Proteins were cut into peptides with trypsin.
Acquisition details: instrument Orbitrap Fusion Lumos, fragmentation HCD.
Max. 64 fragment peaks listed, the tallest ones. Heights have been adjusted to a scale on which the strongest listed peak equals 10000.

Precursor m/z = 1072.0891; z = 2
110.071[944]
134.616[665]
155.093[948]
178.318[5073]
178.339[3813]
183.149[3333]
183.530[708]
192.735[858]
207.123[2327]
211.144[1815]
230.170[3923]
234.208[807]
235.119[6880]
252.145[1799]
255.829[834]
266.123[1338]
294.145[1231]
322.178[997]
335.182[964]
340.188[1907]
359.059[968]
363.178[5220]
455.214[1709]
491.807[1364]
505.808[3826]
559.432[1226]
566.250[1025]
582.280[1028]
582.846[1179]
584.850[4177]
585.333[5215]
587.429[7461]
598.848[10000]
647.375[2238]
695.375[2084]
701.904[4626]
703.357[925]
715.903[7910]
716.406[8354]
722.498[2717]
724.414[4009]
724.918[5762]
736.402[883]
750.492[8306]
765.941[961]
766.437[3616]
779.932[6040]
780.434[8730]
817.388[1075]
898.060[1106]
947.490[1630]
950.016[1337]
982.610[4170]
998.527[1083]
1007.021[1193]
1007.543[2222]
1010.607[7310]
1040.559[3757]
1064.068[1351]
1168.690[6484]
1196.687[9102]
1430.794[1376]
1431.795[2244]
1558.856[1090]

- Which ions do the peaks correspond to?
  m/z 947.49: y8
m/z 587.43: b1
m/z 750.49: b2
m/z 1010.61: b4
m/z 1196.69: b5
m/z 647.38: b6 2+
m/z 1430.79: b7
m/z 715.90: b7 2+
m/z 1558.86: b8
m/z 779.93: b8 2+
m/z 695.38: y6-H2O
m/z 559.43: a1
m/z 722.50: a2
m/z 982.61: a4
m/z 1168.69: a5
m/z 322.18: int. PIE-H2O
m/z 340.19: int. PIE
m/z 363.18: int. PHQ
m/z 110.07: imm H
m/z 230.17: whole tag
m/z 716.41: b7 2+ 13C
m/z 780.43: b8 2+ 13C
m/z 1431.80: b7 13C

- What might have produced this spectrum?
  1) [+229.1629]-K[+229.1629]YPYWPHQPIENL [0.99]